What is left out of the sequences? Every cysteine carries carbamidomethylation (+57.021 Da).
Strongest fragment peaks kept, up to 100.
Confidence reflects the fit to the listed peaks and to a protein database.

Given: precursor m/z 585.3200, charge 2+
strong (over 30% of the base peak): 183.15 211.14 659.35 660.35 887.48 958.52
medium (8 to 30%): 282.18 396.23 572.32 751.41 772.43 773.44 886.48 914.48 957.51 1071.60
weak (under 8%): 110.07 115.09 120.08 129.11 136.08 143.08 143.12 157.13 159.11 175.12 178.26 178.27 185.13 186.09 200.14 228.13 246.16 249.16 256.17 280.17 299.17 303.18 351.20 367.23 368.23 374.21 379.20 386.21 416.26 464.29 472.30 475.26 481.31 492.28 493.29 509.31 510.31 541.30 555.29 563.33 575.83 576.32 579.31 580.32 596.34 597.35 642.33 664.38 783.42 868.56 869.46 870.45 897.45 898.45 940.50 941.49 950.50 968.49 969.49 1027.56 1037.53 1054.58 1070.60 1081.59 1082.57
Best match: AALYSTFLQR
Probability: 0.90
Modified residues: none
Precursor error: +1.2 ppm
Matched intensity: 10%
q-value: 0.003
Protein: 1-deoxy-D-xylulose-5-phosphate synthase (dxs, Q2KBR2)
Protein's organism: Rhizobium etli
Cleavage: one end was not made by the enzyme
Peak identities: y1 175.12, y2 303.18, y3 416.26, y4 563.33, y5 664.38, y6 751.41, y7 914.48, y8 1027.56, b2 143.08, b3 256.17, y7-NH3 897.45, a2 115.09, prec-H2O(2+) 576.32, Imm-F 120.08, Imm-Y 136.08, y7-NH3 13C 898.45

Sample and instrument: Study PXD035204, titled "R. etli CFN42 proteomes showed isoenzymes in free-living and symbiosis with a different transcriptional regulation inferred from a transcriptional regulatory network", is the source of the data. The sample derives from Rhizobium etli CFN 42. Recorded for this sample: strain: CFN42; material: free-living cells; setting: free-living culture; time: 6 h growth; medium: minimal medium with ammonium chloride and succinate. Proteolytic enzyme: trypsin. Instrument: LTQ; fragmentation: HCD.